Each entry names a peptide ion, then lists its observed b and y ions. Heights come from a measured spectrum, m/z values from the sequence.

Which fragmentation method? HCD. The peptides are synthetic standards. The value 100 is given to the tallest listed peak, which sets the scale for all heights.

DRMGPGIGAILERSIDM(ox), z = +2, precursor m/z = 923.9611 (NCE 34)
166.053 4.4 y1
272.135 7.3 b2
281.080 6.6 y2
403.176 2.4 b3
460.197 2.6 b4
541.295 0.9 b11++
614.271 1.0 b6
637.297 3.6 y5
683.867 8.7 b13++
694.366 1.4 y13++
727.356 5.8 b7
727.383 5.8 b14++
766.340 0.9 y6
783.925 16.9 b15++
841.438 100.0 b16++
855.414 4.2 b9
866.448 22.7 y16++
879.424 2.4 y7
968.498 6.2 b10
1081.582 4.0 b11
1120.567 4.0 y10
1210.625 4.2 b12

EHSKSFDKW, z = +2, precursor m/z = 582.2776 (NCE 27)
205.097 58.6 y1
267.109 74.5 b2
333.192 41.4 y2
354.141 17.6 b3
448.219 13.3 y3
449.227 9.1 y7++
480.233 100.0 b8++
517.756 47.8 y8++
810.414 41.9 y6
831.363 40.5 b7
897.446 85.1 y7
959.458 38.6 b8

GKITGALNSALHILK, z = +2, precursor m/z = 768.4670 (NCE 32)
147.113 34.3 y1
186.124 89.8 b2
260.197 28.2 y2
299.208 46.7 b3
373.281 14.5 y3
400.255 20.7 b4
457.277 7.1 b5
504.814 3.3 y9++
510.340 35.1 y4
528.314 19.2 b6
568.843 8.3 y11++
582.330 50.2 b12++
619.367 13.4 y12++
623.424 10.3 y5
638.872 19.1 b13++
641.398 9.5 b7
675.909 16.2 y13++
694.461 5.6 y6
695.414 16.7 b14++
755.441 4.4 b8
781.493 17.4 y7
895.536 30.8 y8
913.510 3.8 b10
1008.620 33.8 y9
1026.594 22.4 b11
1079.657 21.4 y10
1136.679 60.9 y11
1163.653 18.9 b12
1237.726 100.0 y12
1276.737 8.0 b13
1350.810 20.8 y13

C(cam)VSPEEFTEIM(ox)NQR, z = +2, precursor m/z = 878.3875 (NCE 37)
175.119 73.5 y1
260.106 100.0 b2
347.138 93.5 b3
417.220 33.9 y3
564.256 36.3 y4
677.340 45.9 y5
806.383 19.9 y6
907.430 61.0 y7
1054.499 39.2 y8
1183.541 42.8 y9
1409.637 38.6 y11
1496.669 13.3 y12

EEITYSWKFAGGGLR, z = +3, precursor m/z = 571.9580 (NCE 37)
175.119 16.4 y1
259.092 21.4 b2
345.224 1.3 y3
402.246 5.0 y4
403.238 14.9 y8++
459.267 39.8 y5
496.277 5.8 y9++
530.305 51.6 y6
539.793 12.1 y10++
621.325 9.5 y11++
671.849 11.6 y12++
677.373 100.0 y7
728.391 4.1 y13++
805.468 49.3 y8
991.547 15.2 y9
1078.579 18.5 y10
1241.643 1.6 y11

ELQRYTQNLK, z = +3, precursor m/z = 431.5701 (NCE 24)
147.113 10.9 y1
243.134 1.8 b2
251.653 1.3 y4++
260.197 6.1 y2
302.177 3.0 y5++
374.240 15.5 y3
383.708 0.9 y6++
396.206 1.0 b6++
460.235 0.3 b7++
461.759 100.0 y7++
502.298 41.9 y4
525.788 83.5 y8++
527.294 0.3 b4
582.330 11.8 y9++
603.346 29.0 y5
690.357 0.9 b5
766.409 9.1 y6

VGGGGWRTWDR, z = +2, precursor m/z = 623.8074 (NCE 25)
157.097 3.5 b2
175.119 100.0 y1
214.119 3.3 b3
476.225 3.8 y3
517.252 3.8 y8++
545.763 5.5 y9++
574.273 5.4 y10++
577.273 8.6 y4
670.342 3.7 b7
771.390 3.2 b8
957.469 3.6 b9
1072.496 90.2 b10
1090.518 7.7 y9

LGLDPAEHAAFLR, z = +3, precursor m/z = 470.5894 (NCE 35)
171.113 22.3 b2
175.119 15.7 y1
284.197 1.9 b3
288.203 3.2 y2
357.706 17.8 y6++
399.224 3.6 b4
422.227 8.9 y7++
435.271 6.3 y3
457.746 12.0 y8++
506.272 100.0 y9++
563.786 14.8 y10++
577.346 26.4 y5
620.328 3.3 y11++
648.838 11.6 y12++
696.356 2.2 b7
714.405 30.1 y6
843.447 17.8 y7
914.484 10.1 y8
1011.537 12.5 y9
1126.564 2.3 y10

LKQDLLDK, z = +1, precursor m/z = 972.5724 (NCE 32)
485.272 21.2 b4
488.308 41.8 y4
598.356 55.8 b5
603.335 31.9 y5
711.440 75.2 b6
731.393 31.6 y6
826.467 100.0 b7